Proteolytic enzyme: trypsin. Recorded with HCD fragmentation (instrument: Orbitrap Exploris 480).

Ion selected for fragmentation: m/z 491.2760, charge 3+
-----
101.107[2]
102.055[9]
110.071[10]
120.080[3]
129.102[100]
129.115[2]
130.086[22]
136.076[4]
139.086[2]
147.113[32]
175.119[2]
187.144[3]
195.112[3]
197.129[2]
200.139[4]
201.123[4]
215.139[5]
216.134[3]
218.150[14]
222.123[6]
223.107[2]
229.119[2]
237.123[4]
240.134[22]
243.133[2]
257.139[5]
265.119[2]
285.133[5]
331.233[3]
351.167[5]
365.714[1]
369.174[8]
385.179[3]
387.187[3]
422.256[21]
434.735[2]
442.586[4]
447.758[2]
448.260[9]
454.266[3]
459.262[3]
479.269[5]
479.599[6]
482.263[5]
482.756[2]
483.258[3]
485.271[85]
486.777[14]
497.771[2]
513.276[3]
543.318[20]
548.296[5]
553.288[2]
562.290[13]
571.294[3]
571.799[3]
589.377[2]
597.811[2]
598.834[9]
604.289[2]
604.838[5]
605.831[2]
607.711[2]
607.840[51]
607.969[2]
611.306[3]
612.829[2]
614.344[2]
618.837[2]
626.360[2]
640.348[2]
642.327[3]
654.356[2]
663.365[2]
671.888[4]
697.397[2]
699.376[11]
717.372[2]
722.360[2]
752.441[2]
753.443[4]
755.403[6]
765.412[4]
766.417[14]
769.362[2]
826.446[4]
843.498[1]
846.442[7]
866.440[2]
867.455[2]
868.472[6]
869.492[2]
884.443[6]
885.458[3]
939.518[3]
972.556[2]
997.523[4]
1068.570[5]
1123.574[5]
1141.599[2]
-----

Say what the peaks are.
mz,ion
147.11,y1 +K
218.15,y2 +A
331.23,y3 +I
365.71,y6²⁺ +RNE
843.50,y7 +I
422.26,y7²⁺
486.78,y8²⁺ +E
543.32,y9²⁺ +I
607.84,y10²⁺ +E
671.89,y11²⁺ +K
448.26,y11³⁺
387.19,b3 +EKE
571.29,b9²⁺
129.10,y1-H2O
130.09,y1-NH3
200.14,y2-H2O
201.12,y2-NH3
598.83,y10-H2O²⁺
240.13,b2-H2O
369.17,b3-H2O
482.26,b4-H2O
611.31,b5-H2O
497.77,b8-H2O²⁺
1123.57,b9-H2O
562.29,b9-H2O²⁺
618.84,b10-H2O²⁺
654.36,b11-H2O²⁺
102.06,a1
485.27,precursor-H2O³⁺
215.14,internal-EI-CO
243.13,internal-EI
513.28,internal-EIRN
101.11,imm(K)
129.12,imm(R)
571.80,b9²⁺ isotope

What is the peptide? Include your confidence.
EKEIEIRNEIAK
Probability correct: 99%
Other candidates: none found